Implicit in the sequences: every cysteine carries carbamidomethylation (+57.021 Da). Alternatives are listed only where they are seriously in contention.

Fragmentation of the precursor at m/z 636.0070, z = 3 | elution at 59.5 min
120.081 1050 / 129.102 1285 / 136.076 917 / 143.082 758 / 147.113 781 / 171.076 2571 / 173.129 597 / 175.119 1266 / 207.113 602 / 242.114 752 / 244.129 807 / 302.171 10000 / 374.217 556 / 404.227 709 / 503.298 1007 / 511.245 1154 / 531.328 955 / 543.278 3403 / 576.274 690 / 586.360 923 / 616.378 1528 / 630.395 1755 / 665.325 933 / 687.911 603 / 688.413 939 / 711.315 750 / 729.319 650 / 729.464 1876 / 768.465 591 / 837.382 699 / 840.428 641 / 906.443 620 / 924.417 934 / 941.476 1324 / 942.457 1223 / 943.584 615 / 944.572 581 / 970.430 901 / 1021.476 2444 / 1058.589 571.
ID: KVTSAVISVPSNFSDAQR (90%)
PTMs: none
Explained intensity: 20%
Cleavages seen: 7 of 17
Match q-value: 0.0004
Source protein: Hsp70 protein that interacts with Zuo1p (SSZ1, A0ABP0B7W1)
Identified fragments: 175.119 -> y1; 374.217 -> y3; 576.274 -> y5; 837.382 -> y7; 924.417 -> y8; 1021.476 -> y9; 511.245 -> y9^2; 586.360 -> b6; 768.465 -> b8-18; 120.081 -> F immonium

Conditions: Biological source: Sporothrix sp. EVs lyophilized, bead-lysed in 8 M urea, reduced (DTT), alkylated (iodoacetamide), trypsin-digested, stage-tip desalted; nanoLC C18 90-min gradient on Orbitrap Exploris 480, DDA with HCD. Proteins were digested with trypsin. Acquisition details: instrument Orbitrap Exploris 480, fragmentation HCD.